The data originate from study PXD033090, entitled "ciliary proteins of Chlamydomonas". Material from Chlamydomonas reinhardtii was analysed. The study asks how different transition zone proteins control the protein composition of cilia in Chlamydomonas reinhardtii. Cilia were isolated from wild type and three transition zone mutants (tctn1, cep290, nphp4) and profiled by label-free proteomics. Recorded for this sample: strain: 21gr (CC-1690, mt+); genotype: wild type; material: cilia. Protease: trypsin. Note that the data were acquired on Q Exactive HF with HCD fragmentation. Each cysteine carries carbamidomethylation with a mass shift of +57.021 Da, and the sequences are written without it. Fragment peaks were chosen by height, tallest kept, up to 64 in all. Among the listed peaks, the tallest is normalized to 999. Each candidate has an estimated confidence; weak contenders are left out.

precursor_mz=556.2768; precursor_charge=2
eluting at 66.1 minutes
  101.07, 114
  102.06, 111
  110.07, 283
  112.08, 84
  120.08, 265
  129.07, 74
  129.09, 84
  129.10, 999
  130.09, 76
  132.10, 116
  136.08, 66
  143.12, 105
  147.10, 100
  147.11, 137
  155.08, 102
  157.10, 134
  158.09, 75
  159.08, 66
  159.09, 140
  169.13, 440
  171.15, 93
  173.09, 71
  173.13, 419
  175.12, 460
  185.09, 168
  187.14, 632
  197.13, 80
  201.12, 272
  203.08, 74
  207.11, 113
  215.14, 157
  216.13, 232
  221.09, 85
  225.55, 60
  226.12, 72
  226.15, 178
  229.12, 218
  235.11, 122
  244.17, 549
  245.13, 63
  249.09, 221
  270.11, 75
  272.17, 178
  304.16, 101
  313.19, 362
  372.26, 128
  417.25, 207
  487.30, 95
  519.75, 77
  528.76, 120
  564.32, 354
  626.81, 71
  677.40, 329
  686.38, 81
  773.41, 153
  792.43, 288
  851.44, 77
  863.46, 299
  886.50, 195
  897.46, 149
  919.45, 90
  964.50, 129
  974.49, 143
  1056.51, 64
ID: M[Oxidation]TADLFIER - secure, 99%
PTMs: oxidation on M1
Elemental formula: C48H78N12O16S
Calculated mass: 1110.5379 Da
Mass error: +1.0 ppm
Explained intensity: 26%
Cleavages seen: 8 of 8
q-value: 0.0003
Source protein: Uncharacterized protein (CHLRE_12g495550v5, A8JDM3)
Protein positions: 40-48
Taxon: Chlamydomonas reinhardtii
Order not shown by the fragments: none
Matched peaks:
y1 175.12
y2 304.16
y3 417.25
y4 564.32
y5 677.40
y6 792.43
y7 863.46
y8 964.50
b2 249.09
y1-NH3 158.09
b2-CH4SO 185.09
a2 221.09
Imm-E 102.06
Imm-F 120.08